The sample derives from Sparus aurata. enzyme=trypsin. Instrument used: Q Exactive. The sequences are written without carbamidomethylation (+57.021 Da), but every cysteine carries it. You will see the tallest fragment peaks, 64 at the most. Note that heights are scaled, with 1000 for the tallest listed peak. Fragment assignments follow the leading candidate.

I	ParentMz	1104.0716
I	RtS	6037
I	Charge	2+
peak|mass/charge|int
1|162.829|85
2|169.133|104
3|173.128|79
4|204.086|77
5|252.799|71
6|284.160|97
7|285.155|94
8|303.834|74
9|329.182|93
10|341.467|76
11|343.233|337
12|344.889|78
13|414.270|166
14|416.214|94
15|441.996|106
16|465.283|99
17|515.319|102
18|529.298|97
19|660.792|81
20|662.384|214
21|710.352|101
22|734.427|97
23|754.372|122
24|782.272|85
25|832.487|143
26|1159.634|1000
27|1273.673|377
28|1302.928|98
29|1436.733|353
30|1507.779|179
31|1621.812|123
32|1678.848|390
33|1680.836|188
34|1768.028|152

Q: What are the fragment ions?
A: 343.233 (y3); 414.270 (y4); 515.319 (y5); 662.384 (y6); 832.487 (y8); 1159.634 (y11); 1273.673 (y12); 1436.733 (y13); 1507.779 (y14); 1621.812 (y15); 1678.848 (y16); 416.214 (b4); 529.298 (b5); 710.352 (y13-NH3²⁺); 284.160 (b3-H2O); 754.372 (b8-NH3); 173.128 (a2); 285.155 (internal NIG); 329.182 (internal TNI)

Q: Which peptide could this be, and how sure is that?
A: VTTNIGNAYNPETGIFTAPVK
Confidence in the match: secure

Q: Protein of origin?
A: C1q domain-containing protein (A0A671TWC6), residues 212 to 232.